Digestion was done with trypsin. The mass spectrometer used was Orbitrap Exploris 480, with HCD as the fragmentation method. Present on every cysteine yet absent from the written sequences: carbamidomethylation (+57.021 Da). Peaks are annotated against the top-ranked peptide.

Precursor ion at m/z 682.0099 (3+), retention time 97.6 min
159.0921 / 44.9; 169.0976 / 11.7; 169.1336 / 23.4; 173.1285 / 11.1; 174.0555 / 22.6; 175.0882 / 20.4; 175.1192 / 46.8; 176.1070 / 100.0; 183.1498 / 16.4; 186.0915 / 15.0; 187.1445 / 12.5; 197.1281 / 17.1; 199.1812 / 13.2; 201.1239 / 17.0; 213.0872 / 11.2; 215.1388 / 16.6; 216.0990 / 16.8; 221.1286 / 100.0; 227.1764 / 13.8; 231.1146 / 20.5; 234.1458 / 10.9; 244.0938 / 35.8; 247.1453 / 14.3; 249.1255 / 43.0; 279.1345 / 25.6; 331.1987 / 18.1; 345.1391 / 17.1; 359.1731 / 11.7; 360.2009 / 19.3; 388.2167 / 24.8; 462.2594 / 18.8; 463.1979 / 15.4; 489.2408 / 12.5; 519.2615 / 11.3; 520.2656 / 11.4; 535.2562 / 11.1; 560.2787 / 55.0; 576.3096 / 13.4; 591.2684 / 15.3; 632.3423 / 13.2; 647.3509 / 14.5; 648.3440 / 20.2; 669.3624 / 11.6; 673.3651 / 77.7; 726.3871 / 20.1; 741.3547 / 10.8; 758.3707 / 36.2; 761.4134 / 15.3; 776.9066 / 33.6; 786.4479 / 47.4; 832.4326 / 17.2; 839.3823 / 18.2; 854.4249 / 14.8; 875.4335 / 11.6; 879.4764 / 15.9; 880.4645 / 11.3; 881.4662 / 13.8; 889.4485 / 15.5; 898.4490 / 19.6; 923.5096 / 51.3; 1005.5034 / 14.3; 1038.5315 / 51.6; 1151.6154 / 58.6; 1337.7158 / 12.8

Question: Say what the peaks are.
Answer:
- y1 +R, 175.1192
- y3 +NA, 360.2009
- y4 +E, 489.2408
- y5 +A, 560.2787
- y6 +L, 673.3651
- y7 +L, 786.4479
- y8 +H, 923.5096
- y8^2+, 462.2594
- y9 +D, 1038.5315
- y10 +L, 1151.6154
- y10^2+, 576.3096
- y12 +SV, 1337.7158
- y12^2+, 669.3624
- y13^2+ +N, 726.3871
- y14^2+ +T, 776.9066
- y16^2+ +DQ, 898.4490
- b2 +FT, 249.1255
- y15-17^2+, 832.4326
- y16-18^2+, 889.4485
- b2-18, 231.1146
- a2, 221.1286
- internal-LL-28, 199.1812
- internal-TN, 216.0990
- internal-LL, 227.1764
- internal-DQ, 244.0938
- internal-TDQ, 345.1391

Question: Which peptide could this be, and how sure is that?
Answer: FTDQTNSVLDHLLAENAR
ID confidence: 99%